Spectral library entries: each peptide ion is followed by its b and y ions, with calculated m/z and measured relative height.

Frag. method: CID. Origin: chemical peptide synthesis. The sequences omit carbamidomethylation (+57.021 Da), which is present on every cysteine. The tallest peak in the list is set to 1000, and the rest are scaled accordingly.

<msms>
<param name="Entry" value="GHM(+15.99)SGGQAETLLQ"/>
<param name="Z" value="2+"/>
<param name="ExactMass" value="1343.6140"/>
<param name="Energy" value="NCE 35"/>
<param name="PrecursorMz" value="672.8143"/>
<Mz>260.160 272.103 336.132 371.650 373.245 429.155 474.292 486.177 543.198 599.780 603.335 644.304 742.294 859.452 871.336 916.473 972.384 1003.505 1085.468 1150.541 1198.552</Mz>
<ab>270 20 10 10 70 40 210 70 400 940 90 130 130 20 360 20 180 20 660 30 1000</ab>
<ann>"y2" "b6^2" "b7^2" "b8^2" "y3" "b4" "y4" "b5" "b6" "b12^2" "y5" "y12^2" "b8" "y8" "b9" "y9" "b10" "y10" "b11" "y11" "b12"</ann>
</msms>

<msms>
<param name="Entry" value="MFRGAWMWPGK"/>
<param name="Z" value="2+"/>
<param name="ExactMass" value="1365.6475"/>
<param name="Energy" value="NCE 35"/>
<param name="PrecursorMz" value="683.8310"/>
<Mz>204.134 301.187 435.217 487.266 533.741 544.777 563.276 582.268 610.778 618.307 749.355 804.386 880.396 932.445 1066.475 1088.546 1220.549</Mz>
<ab>30 410 20 110 20 40 40 70 60 60 50 30 240 40 1000 10 70</ab>
<ann>"y2" "y3" "b3" "y4" "b8^2" "y9^2" "b5" "b9^2" "b10^2" "y5" "b6" "y6" "b7" "y8" "b8" "y9" "b10"</ann>
</msms>

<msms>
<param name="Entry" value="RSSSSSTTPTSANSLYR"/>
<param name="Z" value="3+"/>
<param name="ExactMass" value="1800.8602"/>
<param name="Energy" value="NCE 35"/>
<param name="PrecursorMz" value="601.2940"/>
<Mz>244.140 338.182 347.162 362.193 397.686 405.709 446.212 451.266 496.736 504.759 505.237 538.298 540.252 555.283 575.770 592.269 632.792 652.341 676.308 693.316 723.378 732.850 736.355 794.364 810.410 814.382 911.458 992.464 1008.511</Mz>
<ab>13 312 13 26 143 39 26 78 221 1000 662 156 130 143 234 325 169 299 169 143 247 286 13 987 117 91 39 65 351</ab>
<ann>"b2" "y2" "b7^2" "y6^2" "b8^2" "y7^2" "b9^2" "y3" "b10^2" "y9^2" "b5" "y4" "b11^2" "y10^2" "b12^2" "b6" "b13^2" "y5" "b14^2" "b7" "y6" "b15^2" "y14^2" "b8" "y7" "b16^2" "y8" "b10" "y9"</ann>
</msms>

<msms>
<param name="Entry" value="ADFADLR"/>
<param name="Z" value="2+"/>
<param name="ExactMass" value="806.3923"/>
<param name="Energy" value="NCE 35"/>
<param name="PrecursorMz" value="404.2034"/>
<Mz>175.119 187.071 288.203 311.171 334.140 368.685 474.267 520.204 621.336 633.288 736.362</Mz>
<ab>70 390 710 640 290 50 490 120 1000 20 40</ab>
<ann>"y1" "b2" "y2" "y5^2" "b3" "y6^2" "y4" "b5" "y5" "b6" "y6"</ann>
</msms>

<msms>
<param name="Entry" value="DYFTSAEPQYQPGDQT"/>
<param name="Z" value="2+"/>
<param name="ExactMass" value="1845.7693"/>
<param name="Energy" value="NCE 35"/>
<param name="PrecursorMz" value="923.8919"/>
<Mz>426.166 517.225 527.214 614.246 645.284 685.283 808.347 814.325 911.378 1033.458 1039.437 1162.501 1202.500 1233.538 1320.570 1330.559 1421.618 1599.660</Mz>
<ab>31 438 78 47 234 641 94 750 62 1000 62 234 219 31 94 484 47 16</ab>
<ann>"b3" "y5" "b4" "b5" "y6" "b6" "y7" "b7" "b8" "y9" "b9" "y10" "b10" "y11" "y12" "b11" "y13" "b14"</ann>
</msms>

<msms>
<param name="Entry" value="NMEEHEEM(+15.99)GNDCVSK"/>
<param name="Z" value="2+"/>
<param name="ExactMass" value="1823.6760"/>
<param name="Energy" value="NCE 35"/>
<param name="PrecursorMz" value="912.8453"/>
<Mz>375.133 493.244 504.176 608.271 641.235 661.261 666.727 722.314 725.782 746.742 770.277 779.335 790.304 855.824 899.320 926.371 1046.355 1055.413 1103.377 1184.456 1217.420 1321.515 1332.447 1450.557 1579.600 1591.546</Mz>
<ab>222 1000 111 278 333 333 278 111 333 56 667 833 611 278 500 278 500 778 111 667 222 722 667 222 111 667</ab>
<ann>"b3" "y4" "b4" "y5" "b5" "y11^2" "b11^2" "y6" "y12^2" "b12^2" "b6" "y7" "y13^2" "y14^2" "b7" "y8" "b8" "y9" "b9" "y10" "b10" "y11" "b11" "y12" "y13" "b13"</ann>
</msms>

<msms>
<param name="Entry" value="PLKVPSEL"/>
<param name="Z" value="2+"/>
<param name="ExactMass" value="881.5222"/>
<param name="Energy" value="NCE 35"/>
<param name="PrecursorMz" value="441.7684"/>
<Mz>132.102 211.144 261.145 311.700 339.239 348.177 376.221 438.307 445.229 535.360 544.298 622.392 672.393 751.435 785.477</Mz>
<ab>40 200 30 40 140 40 1000 10 30 40 150 90 850 180 300</ab>
<ann>"y1" "b2" "y2" "b6^2" "b3" "y3" "b7^2" "b4" "y4" "b5" "y5" "b6" "y6" "b7" "y7"</ann>
</msms>

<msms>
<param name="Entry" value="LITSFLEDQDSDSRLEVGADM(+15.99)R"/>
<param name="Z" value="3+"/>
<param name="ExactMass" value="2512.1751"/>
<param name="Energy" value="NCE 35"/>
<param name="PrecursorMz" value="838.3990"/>
<Mz>322.154 328.223 397.179 415.255 437.181 453.721 508.218 531.772 562.324 565.240 575.288 632.801 664.308 675.408 676.317 733.831 793.351 797.860 804.450 855.373 860.923 906.435 919.477 925.444 974.979 976.437 1003.489 1039.008 1047.536 1049.971 1062.536 1093.487 1096.521 1144.011 1149.568 1162.563 1170.039 1200.553 1249.595 1364.622</Mz>
<ab>40 20 30 20 20 10 20 30 50 80 100 30 70 180 60 80 140 120 150 210 40 40 300 110 140 560 20 30 50 280 20 270 50 1000 40 30 40 30 20 20</ab>
<ann>"y2" "b3" "y7^2" "b4" "y3" "y8^2" "y4" "y9^2" "b5" "y5" "y10^2" "y11^2" "y6" "b6" "y12^2" "y13^2" "y7" "y14^2" "b7" "y15^2" "b15^2" "y8" "b8" "b16^2" "b17^2" "y17^2" "b18^2" "b19^2" "b9" "y18^2" "y9" "y19^2" "b20^2" "y20^2" "y10" "b10" "b21^2" "y21^2" "b11" "b12"</ann>
</msms>

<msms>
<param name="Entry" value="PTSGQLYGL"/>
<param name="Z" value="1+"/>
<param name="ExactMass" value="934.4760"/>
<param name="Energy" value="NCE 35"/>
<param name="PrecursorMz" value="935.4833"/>
<Mz>286.140 352.187 465.271 471.220 584.304 593.329 650.351 737.383 747.367 804.389 838.430</Mz>
<ab>20 50 20 420 610 50 80 100 1000 400 60</ab>
<ann>"b3" "y3" "y4" "b5" "b6" "y5" "y6" "y7" "b7" "b8" "y8"</ann>
</msms>

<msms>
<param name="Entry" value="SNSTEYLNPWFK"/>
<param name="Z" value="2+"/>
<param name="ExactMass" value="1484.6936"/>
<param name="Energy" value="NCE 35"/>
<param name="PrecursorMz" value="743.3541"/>
<Mz>289.114 294.181 390.162 402.724 480.261 484.255 519.205 577.313 599.301 642.817 682.268 691.356 699.838 795.352 804.440 909.395 967.504 1006.448 1096.546 1192.527 1197.594 1284.626 1339.595</Mz>
<ab>32 64 21 11 53 74 106 1000 43 53 106 766 53 181 383 351 649 32 255 96 138 149 170</ab>
<ann>"b3" "y2" "b4" "y6^2" "y3" "y7^2" "b5" "y4" "y9^2" "y10^2" "b6" "y5" "y11^2" "b7" "y6" "b8" "y7" "b9" "y8" "b10" "y9" "y10" "b11"</ann>
</msms>